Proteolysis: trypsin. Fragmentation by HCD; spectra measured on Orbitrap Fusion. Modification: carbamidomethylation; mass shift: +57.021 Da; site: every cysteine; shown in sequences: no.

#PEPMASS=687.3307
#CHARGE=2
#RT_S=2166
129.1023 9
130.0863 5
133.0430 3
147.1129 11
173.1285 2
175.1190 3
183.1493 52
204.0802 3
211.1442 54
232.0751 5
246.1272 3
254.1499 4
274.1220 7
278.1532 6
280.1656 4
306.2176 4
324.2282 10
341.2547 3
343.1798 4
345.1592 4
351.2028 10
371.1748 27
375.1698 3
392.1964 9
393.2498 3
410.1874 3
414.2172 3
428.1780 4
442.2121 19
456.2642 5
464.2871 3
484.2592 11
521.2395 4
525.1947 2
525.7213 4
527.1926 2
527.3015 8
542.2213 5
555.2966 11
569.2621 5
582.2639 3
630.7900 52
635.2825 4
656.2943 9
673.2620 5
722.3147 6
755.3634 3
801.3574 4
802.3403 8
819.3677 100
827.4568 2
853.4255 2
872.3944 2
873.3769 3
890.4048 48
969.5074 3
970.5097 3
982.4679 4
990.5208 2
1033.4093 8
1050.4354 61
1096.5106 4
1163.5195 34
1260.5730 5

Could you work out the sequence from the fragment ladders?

Precursor neutral mass is 1372.647 Da (m/z 687.3307, charge state 2+).

y series read C-terminus first; origin at water plus a proton (19.018):
y1 147.1129: +128.0951 = K
y2 278.1532: +131.0403 = M
y3 392.1964: +114.0432 = N
y4 521.2395: +129.0431 = E
y5 635.2825: +114.0430 = N
y6 722.3147: +87.0322 = S
y7 819.3677: +97.0530 = P
y8 890.4048: +71.0371 = A
y9 1050.4354: +160.0306 = C(+57.02)
y10 1163.5195: +113.0841 = L/I
y11 1260.5730: +97.0535 = P
The whole peptide (MH+) lies 113.08 above the last y ion, matching L/I

b series, reading in from the N-terminus, initial value a proton (1.007):
b2 211.1442: +210.1369 = maybe L/I + P; order not shown
b3 324.2282: +113.0840 = L/I
b4 484.2592: +160.0310 = C(+57.02)
b5 555.2966: +71.0374 = A
b(n) 853.4255: +298.1289 = a gap that this step does not resolve
b(n) 982.4679: +129.0424 = E
b(n) 1096.5106: +114.0427 = N
From the last b ion to the whole peptide (MH+, less water): 259.13 = maybe K + M; order not shown

matched_peptide = LPLCAPSNENMK; calculated_mass = 1372.648 Da. The mass differences alone cannot distinguish L from I.

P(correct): 99%
Annotated peaks:
| m/z | ion |
|---|---|
| 819.3677 | y7 |
| 1050.4354 | y9 |
| 211.1442 | b2 |
| 630.7900 | y11++ |
| 183.1493 | a2 |
| 890.4048 | y8 |
| 1163.5195 | y10 |
| 371.1748 | internal-PLC |
| 442.2121 | internal-PLCA |
| 555.2966 | b5 |
| 484.2592 | b4 |
| 147.1129 | y1 |
| 324.2282 | b3 |
| 392.1964 | y3 |
| 129.1023 | y1-H2O |
| 802.3403 | y7-NH3 |
| 527.3015 | a5 |
| 1033.4093 | y9-NH3 |
| 274.1220 | internal-LC |
| 278.1532 | y2 |
| 722.3147 | y6 |
| 542.2213 | internal-PSNEN |
| 1260.5730 | y11 |
| 232.0751 | internal-CA |
| 456.2642 | a4 |
| 673.2620 | internal-PSNENM |
| 130.0863 | y1-NH3 |
| 982.4679 | b9 |
| 345.1592 | internal-LCA |
| 801.3574 | y7-H2O |
| 521.2395 | y4 |
| 306.2176 | b3-H2O |
| 635.2825 | y5 |
| 428.1780 | internal-PSNE |
| 525.7213 | y9++ |
| 1096.5106 | b10 |
| 133.0430 | immonium C(cam) |
| 410.1874 | y7++ |
| 873.3769 | y8-NH3 |
| 204.0802 | internal-CA-CO |
| 375.1698 | y3-NH3 |
| 582.2639 | y10++ |
| 246.1272 | internal-LC-CO |
| 853.4255 | b8 |
| 872.3944 | y8-H2O |